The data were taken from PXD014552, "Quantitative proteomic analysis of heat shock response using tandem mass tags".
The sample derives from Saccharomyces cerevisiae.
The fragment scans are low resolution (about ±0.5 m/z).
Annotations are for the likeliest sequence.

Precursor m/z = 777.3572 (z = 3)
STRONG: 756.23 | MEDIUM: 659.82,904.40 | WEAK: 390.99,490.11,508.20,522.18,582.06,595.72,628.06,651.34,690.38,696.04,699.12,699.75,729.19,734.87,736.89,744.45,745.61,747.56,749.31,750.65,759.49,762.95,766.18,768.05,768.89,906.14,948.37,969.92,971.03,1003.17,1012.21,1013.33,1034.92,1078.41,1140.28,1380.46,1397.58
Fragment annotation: y3 +ESR 390.99 | y6 +VYD 768.05 | y8 +PM[+15.9949] 1012.21 | y9 +Q 1140.28 | b5 906.14 | b6^2 +H 522.18 | b7^2 +F 595.72 | b8^2 +Q 659.82 | b14^2 1034.92 | b15^2 +S 1078.41 | a2 490.11 | b12-17^2 or b12-18^2 904.40 | y8 13C 1013.33
Proposed sequence: [+229.1629]-QC[+57.0215]IM[+15.9949]QHFQPM[+15.9949]VYDESR - near certain, 99%
Modified residues: a TMT 6/10/11-plex tag on the N-terminus, carbamidomethylation on C2, oxidation on M4 and oxidation on M10
Chemical formula: C96[13C]4H153N26[15N]O31S3
Precursor error: +0.2 ppm
Intensity explained: 26%
Backbone bonds with an ion: 8 of 15
Precursor neutral mass: 2329.050 Da
Order taken from the database: Q1-Q5, P9-M10, V11-D13